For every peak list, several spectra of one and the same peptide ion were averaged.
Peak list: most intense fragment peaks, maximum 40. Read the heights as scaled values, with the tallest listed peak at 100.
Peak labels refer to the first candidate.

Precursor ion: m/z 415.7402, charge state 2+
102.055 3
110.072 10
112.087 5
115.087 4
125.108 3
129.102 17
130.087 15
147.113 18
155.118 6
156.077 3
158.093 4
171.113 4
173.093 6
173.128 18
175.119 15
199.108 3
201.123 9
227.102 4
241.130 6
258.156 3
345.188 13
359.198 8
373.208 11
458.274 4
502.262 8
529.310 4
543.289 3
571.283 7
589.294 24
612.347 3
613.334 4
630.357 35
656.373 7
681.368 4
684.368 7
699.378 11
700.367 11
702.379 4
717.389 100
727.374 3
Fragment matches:
147.113 → y1
373.208 → y3
529.310 → y4
630.357 → y5
717.389 → y6
359.198 → y6 2+
201.123 → b2
458.274 → b4
684.368 → b6
129.102 → y1-H2O
130.087 → y1-NH3
612.347 → y5-H2O
613.334 → y5-NH3
699.378 → y6-H2O
700.367 → y6-NH3
173.128 → a2
656.373 → a6
199.108 → int PE-CO
227.102 → int PE
258.156 → int TR
345.188 → int STR
102.055 → imm E
112.087 → imm R-NH3
Candidates:
- LSTRPEK (secure)
Explained intensity: 73% | Bonds covered: 5 of 6 | Species: Escherichia coli

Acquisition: organism=Escherichia coli. Method used for fragmentation: HCD.